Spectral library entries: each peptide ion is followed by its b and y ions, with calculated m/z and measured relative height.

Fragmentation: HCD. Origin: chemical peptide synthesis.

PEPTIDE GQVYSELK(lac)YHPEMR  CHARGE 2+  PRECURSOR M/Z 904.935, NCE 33
175.12[43] = y1
186.09[100] = b2
285.16[44] = b3
306.16[26] = y2
435.20[5] = y3
448.22[3] = b4
516.75[3] = y7^2
532.25[94] = y4
573.29[5] = y8^2
637.81[2] = y9^2
664.29[2] = b6
669.31[49] = y5
681.33[11] = y10^2
762.86[10] = y11^2
812.40[6] = y12^2
832.38[54] = y6
977.49[8] = b8
1032.49[53] = y7
1145.58[39] = y8
1274.62[23] = y9
1277.62[10] = b10
1361.65[66] = y10
1524.72[53] = y11
1623.78[15] = y12

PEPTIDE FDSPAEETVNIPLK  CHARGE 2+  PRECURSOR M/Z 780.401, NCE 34
147.11[26] = y1
260.20[10] = y2
263.10[42] = b2
350.13[9] = b3
357.25[100] = y3
470.33[16] = y4
584.38[8] = y5
605.84[28] = y11^2
649.35[4] = y12^2
683.45[9] = y6
784.49[15] = y7
913.54[23] = y8
1042.58[35] = y9
1113.61[29] = y10
1210.67[11] = y11

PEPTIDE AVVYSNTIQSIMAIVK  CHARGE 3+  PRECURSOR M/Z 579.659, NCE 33
147.11[21] = y1
171.11[63] = b2
246.18[19] = y2
270.18[34] = b3
359.27[15] = y3
430.30[23] = y4
433.24[8] = b4
520.28[5] = b5
561.34[40] = y5
634.32[3] = b6
674.43[20] = y6
735.37[29] = b7
761.46[62] = y7
889.52[100] = y8
1002.60[15] = y9
1103.65[9] = y10
1304.72[13] = y12